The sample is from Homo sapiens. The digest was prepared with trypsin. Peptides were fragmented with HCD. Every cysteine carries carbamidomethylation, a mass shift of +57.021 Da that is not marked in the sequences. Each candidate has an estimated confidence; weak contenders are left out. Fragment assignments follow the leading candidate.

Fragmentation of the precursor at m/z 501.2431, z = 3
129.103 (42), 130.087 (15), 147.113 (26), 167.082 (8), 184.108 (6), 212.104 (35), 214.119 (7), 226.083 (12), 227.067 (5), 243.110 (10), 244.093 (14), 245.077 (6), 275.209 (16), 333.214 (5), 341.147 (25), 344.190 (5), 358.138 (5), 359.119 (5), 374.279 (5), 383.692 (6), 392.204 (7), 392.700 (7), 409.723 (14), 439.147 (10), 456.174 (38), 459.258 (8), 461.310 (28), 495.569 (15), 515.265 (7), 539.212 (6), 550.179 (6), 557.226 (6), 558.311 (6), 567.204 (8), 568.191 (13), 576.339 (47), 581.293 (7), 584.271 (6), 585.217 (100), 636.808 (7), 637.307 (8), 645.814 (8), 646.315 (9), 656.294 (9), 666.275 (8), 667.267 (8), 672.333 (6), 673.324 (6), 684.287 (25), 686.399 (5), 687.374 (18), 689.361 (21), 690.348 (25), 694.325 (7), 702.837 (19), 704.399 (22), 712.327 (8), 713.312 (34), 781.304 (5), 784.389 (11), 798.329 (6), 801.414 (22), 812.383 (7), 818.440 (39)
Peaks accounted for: 129.10: y1-H2O | 130.09: y1-NH3 | 147.11: y1 | 184.11: a2 | 212.10: b2 | 214.12: int VN | 226.08: int NE-H2O | 227.07: int ED-H2O | 243.11: int NQ | 244.09: int NE | 245.08: int ED | 275.21: y2 | 341.15: b3 | 344.19: y6-NH3 2+ | 358.14: int NQD | 359.12: int NED | 374.28: y3 | 409.72: y7 2+ | 439.15: b4-NH3 | 456.17: b4 | 459.26: y8 2+ | 461.31: y4 | 495.57: prec-NH3 3+ | 515.27: y9-NH3 2+ | 557.23: a5 | 567.20: b5-H2O | 568.19: b5-NH3 | 576.34: y5 | 581.29: y10 2+ | 585.22: b5 | 636.81: y11-H2O 2+ | 637.31: y11-NH3 2+ | 645.81: y11 2+ | 646.32: y11 2+ isotope | 656.29: a6 | 666.28: b6-H2O | 684.29: b6 | 687.37: y6-NH3 | 694.33: y12-NH3 2+ | 702.84: y12 2+ | 704.40: y6 | 781.30: b7-NH3 | 798.33: b7 | 801.41: y7-NH3 | 818.44: y7
Candidate sequences:
  PNEDEVNQDSVKK (secure)
Mods: none | Elemental formula: C61H100N18O26 | Mass error: +1.2 ppm | Cleavages seen: 12 of 12 | From protein: Uncharacterized protein KIAA1143 (KIAA1143, Q96AT1) | Location: 121-133 | Precursor neutral mass: 1500.707 Da